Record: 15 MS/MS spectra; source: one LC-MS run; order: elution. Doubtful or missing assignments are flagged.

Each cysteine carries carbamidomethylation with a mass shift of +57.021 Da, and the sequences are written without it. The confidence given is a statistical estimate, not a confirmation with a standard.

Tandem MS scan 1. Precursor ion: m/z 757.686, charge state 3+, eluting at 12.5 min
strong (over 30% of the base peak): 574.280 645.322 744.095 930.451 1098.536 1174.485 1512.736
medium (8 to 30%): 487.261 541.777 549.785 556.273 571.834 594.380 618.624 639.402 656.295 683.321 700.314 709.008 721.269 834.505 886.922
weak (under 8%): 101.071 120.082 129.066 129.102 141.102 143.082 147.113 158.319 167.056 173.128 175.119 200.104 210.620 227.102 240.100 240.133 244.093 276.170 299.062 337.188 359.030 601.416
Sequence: MKEEPETAEQPAGEVAPSEGGK (60%) or anything else (40%)
Neutral mass: 2270.036 Da
Fragment annotation:
101.071 imm Q
129.102 y1-H2O
147.113 y1
244.093 internal-EGG
549.785 y12++
556.273 y6-H2O
574.280 y6
645.322 y7
930.451 y10
1098.536 y12

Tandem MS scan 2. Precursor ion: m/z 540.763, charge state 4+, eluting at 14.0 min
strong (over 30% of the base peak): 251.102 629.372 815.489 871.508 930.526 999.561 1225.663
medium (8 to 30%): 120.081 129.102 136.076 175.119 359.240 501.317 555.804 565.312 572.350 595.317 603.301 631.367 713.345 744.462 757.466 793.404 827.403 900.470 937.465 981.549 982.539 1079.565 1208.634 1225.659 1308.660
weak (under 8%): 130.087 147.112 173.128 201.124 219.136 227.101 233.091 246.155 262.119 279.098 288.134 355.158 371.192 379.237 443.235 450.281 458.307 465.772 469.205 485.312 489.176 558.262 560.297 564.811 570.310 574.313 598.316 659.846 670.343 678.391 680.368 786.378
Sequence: IISDNDQAHTQGSDIDKFR (90%)
PTMs: none
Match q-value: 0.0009
Taxon: Chlamydomonas reinhardtii
Neutral mass: 2159.023 Da
Fragment annotation:
120.081 imm F
175.119 y1
450.281 y3
565.312 y4
678.391 y5
786.378 b7
937.465 y8

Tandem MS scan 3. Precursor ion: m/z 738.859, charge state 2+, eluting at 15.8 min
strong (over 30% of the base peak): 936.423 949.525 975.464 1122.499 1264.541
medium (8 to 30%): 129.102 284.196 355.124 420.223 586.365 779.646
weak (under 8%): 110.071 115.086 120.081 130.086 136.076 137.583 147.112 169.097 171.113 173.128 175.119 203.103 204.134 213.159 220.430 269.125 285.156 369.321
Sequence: IVAAADCGALDASSR (90%)
PTMs: only the fixed ones
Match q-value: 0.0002
Taxon: Chlamydomonas reinhardtii
Neutral mass: 1475.703 Da
Fragment annotation:
171.113 internal-VA
175.119 y1
213.159 b2
284.196 b3
420.223 y4
936.423 y9
1122.499 y11
1264.541 y13

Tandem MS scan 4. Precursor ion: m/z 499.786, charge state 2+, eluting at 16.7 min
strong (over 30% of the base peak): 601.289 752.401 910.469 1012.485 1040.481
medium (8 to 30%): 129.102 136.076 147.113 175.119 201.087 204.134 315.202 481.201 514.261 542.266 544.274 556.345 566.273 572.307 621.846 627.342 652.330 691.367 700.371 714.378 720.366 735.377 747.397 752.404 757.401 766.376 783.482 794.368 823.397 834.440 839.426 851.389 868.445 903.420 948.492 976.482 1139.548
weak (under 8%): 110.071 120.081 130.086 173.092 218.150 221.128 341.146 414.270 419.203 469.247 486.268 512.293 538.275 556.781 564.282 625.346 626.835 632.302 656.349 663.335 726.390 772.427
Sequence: TNNLPAALGK (90%)
PTMs: none
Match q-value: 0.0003
Neutral mass: 997.557 Da
Fragment annotation:
129.102 y1-H2O
130.086 y1-NH3
147.113 y1
204.134 y2
556.345 y6
783.482 y8
834.440 b9-H2O

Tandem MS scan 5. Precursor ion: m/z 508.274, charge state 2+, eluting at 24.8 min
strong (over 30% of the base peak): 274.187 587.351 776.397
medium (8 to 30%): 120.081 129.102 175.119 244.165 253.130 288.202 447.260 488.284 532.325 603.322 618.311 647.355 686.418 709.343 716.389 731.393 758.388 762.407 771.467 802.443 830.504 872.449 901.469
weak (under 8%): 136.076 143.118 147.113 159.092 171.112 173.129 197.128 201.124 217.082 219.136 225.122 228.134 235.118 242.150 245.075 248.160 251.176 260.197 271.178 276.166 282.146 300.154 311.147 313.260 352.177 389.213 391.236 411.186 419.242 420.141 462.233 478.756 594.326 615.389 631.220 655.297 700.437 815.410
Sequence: EDALVVDVR (99%)
PTMs: none
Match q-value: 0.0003
Taxon: Chlamydomonas reinhardtii
Neutral mass: 1014.533 Da
Fragment annotation:
175.119 y1
217.082 a2
245.075 b2
274.187 y2
300.154 internal-DAL
389.213 y3
411.186 b4-H2O
488.284 y4
587.351 y5
700.437 y6
771.467 y7

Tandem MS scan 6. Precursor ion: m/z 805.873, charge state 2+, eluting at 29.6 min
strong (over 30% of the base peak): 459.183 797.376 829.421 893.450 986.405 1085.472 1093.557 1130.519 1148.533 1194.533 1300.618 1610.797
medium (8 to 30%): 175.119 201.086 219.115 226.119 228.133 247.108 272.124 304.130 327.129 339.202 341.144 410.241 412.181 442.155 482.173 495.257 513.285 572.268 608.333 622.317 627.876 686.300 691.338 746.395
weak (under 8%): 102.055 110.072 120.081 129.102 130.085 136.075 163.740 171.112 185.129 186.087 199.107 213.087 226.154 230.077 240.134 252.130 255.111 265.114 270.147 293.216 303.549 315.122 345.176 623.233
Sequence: M[Oxidation]VGIGEDM[Oxidation]SELIER (90%)
PTMs: oxidation on M1 and oxidation on M8
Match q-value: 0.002
Taxon: Chlamydomonas reinhardtii
Neutral mass: 1609.731 Da
Fragment annotation:
102.055 imm E
175.119 y1
219.115 a2
228.133 internal-GIG
240.134 b3-CH4SO
247.108 b2
304.130 b3
410.241 b5-CH4SO
746.395 y6
797.376 prec-NH3++
893.450 y7
1194.533 y10

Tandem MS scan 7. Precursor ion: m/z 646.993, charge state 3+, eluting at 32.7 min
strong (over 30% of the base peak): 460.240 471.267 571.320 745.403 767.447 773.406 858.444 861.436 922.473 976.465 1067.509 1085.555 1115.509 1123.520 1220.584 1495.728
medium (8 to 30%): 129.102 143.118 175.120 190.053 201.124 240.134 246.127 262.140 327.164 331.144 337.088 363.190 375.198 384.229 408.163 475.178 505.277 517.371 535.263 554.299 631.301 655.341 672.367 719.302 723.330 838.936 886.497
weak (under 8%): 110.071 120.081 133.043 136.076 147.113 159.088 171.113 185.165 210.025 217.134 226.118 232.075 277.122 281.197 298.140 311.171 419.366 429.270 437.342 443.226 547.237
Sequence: VACLTDNAAHLALEPTDK (99%)
PTMs: only the fixed ones
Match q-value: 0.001
Taxon: Chlamydomonas reinhardtii
Neutral mass: 1937.957 Da
Fragment annotation:
110.071 imm H
129.102 y1-H2O
133.043 imm C(cam)
143.118 a2
147.113 y1
171.113 b2
262.140 y2
331.144 b3
363.190 y3
460.240 y4
773.406 y7
886.497 y8
1220.584 b12-NH3
1495.728 y14

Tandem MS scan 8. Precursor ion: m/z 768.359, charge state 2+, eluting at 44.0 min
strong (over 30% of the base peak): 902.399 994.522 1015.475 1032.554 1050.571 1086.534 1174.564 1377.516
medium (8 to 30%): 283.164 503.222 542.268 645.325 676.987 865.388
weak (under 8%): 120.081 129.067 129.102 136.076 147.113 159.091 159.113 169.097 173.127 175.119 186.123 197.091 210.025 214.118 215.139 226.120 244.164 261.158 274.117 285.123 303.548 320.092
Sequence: FSGASAISSADYFGR (90%)
PTMs: none
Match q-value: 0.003
Taxon: Chlamydomonas reinhardtii
Neutral mass: 1534.703 Da
Fragment annotation:
120.081 imm F
136.076 imm Y
175.119 y1
274.117 b3-H2O
503.222 b6-H2O
542.268 y4
902.399 y8
1015.475 y9
1086.534 y10

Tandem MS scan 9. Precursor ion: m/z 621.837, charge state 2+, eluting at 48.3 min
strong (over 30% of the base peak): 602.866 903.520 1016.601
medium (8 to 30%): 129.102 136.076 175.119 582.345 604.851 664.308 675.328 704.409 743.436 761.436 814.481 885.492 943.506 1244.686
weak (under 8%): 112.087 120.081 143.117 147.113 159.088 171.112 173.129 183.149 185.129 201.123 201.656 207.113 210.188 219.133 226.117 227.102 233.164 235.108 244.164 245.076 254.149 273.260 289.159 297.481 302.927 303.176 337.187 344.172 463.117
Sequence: LADEALEVLGGR (90%)
PTMs: none
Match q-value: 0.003
Taxon: Chlamydomonas reinhardtii
Neutral mass: 1241.659 Da
Fragment annotation:
112.087 imm R-NH3
175.119 y1
185.129 b2
289.159 y3
743.436 y7
814.481 y8
943.506 y9

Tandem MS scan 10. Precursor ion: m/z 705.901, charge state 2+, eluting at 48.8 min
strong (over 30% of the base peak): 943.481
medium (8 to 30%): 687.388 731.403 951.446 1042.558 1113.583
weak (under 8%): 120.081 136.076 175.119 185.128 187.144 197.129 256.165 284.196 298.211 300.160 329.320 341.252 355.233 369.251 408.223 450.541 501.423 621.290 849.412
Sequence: IALAVPDSGGIIER (90%)
PTMs: none
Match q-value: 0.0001
Neutral mass: 1409.787 Da
Fragment annotation:
175.119 y1
185.128 b2
197.129 internal-VP
256.165 internal-ALA
284.196 internal-LAV
298.211 b3
341.252 a4
355.233 internal-ALAV
369.251 b4
731.403 y7
943.481 y9
1042.558 y10
1113.583 y11

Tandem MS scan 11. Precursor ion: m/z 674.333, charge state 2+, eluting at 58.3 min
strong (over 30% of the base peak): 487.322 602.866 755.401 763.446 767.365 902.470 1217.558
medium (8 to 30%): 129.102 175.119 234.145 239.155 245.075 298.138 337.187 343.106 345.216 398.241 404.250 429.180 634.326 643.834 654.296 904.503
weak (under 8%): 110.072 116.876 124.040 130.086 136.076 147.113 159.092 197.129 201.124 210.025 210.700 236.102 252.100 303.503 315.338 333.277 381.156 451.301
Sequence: QIGM[Oxidation]FSYTGLSK (90%)
PTMs: oxidation on M4
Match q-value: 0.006
Taxon: Chlamydomonas reinhardtii
Neutral mass: 1346.651 Da
Fragment annotation:
129.102 y1-H2O
130.086 y1-NH3
136.076 imm Y
147.113 y1
234.145 y2
404.250 y4
429.180 b4-NH3
755.401 y7
902.470 y8

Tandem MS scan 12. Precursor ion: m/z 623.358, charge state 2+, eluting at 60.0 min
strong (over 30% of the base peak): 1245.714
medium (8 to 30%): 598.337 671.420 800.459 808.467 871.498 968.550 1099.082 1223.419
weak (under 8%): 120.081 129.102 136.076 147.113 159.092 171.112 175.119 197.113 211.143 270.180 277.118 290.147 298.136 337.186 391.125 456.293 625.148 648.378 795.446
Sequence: [Gln->pyro-Glu]-QLGRPIFIYR (90%)
PTMs: cyclisation to pyroglutamate on the N-terminus
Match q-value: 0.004
Taxon: Chlamydomonas reinhardtii
Neutral mass: 1244.701 Da
Fragment annotation:
120.081 imm F
136.076 imm Y
175.119 y1
598.337 y4
648.378 b6
795.446 b7
808.467 y6

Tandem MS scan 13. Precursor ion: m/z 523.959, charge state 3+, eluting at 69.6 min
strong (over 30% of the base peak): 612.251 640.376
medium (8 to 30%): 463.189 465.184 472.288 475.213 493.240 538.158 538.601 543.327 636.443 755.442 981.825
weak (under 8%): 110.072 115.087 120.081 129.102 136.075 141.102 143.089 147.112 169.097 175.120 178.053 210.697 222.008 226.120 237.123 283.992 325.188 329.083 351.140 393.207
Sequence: TYIDLPQVPALSPR (90%)
PTMs: none
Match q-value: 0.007
Neutral mass: 1568.855 Da
Fragment annotation:
136.075 imm Y
175.120 y1
237.123 a2
325.188 internal-PQV
472.288 y4
475.213 b4-H2O
543.327 y5
640.376 y6

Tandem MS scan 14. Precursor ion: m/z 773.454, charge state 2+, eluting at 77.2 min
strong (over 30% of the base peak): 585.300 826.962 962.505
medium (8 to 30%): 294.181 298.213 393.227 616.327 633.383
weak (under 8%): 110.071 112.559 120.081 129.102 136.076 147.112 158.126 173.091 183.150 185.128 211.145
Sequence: ALLLVSHELYLFK (90%)
PTMs: none
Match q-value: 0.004
Taxon: Chlamydomonas reinhardtii
Neutral mass: 1544.893 Da
Fragment annotation:
110.071 imm H
120.081 imm F
129.102 y1-H2O
136.076 imm Y
147.112 y1
185.128 b2
294.181 y2
298.213 b3

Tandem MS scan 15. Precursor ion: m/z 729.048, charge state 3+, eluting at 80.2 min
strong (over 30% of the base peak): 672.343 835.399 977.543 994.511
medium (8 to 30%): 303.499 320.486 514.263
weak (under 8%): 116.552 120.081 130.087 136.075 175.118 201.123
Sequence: EVGLPDGVLNVVTGYGPTAGNR (60%) or anything else (40%)
Neutral mass: 2184.122 Da
Fragment annotation:
136.075 imm Y
175.118 y1
201.123 a2
672.343 y7
835.399 y8
994.511 b10

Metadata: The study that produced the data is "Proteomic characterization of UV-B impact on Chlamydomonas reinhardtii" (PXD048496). Source species: Chlamydomonas reinhardtii. The sample: material: cells, membrane-enriched pellet; treatment: UV-B; time: 16 h; medium: High Salt Medium. The digesting enzyme was trypsin. The instrument in this experiment was Q Exactive HF.